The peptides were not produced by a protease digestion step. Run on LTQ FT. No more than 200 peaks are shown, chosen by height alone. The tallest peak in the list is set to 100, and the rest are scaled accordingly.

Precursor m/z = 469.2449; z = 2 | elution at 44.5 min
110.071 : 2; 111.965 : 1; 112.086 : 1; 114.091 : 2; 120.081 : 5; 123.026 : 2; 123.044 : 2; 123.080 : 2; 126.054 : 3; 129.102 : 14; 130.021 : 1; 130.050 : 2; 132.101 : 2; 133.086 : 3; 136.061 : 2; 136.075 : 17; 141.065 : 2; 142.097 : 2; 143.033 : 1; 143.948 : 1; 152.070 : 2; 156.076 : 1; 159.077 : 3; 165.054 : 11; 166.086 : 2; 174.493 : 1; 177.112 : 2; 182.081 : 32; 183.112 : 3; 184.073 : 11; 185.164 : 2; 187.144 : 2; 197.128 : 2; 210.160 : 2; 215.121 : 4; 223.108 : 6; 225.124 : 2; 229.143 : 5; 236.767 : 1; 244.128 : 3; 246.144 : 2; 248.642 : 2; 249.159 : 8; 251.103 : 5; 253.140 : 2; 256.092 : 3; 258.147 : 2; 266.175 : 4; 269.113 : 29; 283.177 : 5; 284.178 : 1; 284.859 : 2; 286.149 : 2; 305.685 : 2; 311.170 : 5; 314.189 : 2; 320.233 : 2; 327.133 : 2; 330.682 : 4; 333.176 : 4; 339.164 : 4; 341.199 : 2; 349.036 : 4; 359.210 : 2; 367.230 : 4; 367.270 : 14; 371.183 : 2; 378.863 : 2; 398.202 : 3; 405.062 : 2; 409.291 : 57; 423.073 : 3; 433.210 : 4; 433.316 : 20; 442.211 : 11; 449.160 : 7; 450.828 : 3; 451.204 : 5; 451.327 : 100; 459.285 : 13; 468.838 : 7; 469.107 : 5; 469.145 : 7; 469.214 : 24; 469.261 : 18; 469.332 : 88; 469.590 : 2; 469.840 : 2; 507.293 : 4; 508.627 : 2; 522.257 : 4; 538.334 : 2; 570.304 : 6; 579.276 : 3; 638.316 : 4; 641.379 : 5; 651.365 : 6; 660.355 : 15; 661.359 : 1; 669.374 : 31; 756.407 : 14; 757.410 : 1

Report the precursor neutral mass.
A neutral mass of 936.475 Da follows from (m/z − 1.00728) × 2.

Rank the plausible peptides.
KVMGPGVSY 99%

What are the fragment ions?
182.081 is y1, 669.374 is b7, 269.113 is y2, 136.075 is imm Y, 756.407 is b8, 570.304 is b6, 651.365 is b7-H2O, 641.379 is a7, 311.170 is int GPGV, 251.103 is y2-H2O, 522.257 is y5, 579.276 is y6, 244.128 is int GVS, 341.199 is b3-H2O, 210.160 is b2-H2O, 359.210 is b3, 757.410 is b8 isotope

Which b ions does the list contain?
b3, b6, b7 and b8.

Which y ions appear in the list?
y1, y2, y5 and y6.

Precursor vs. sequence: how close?
We calculate m/z 469.2442, so the error is +1.4 ppm.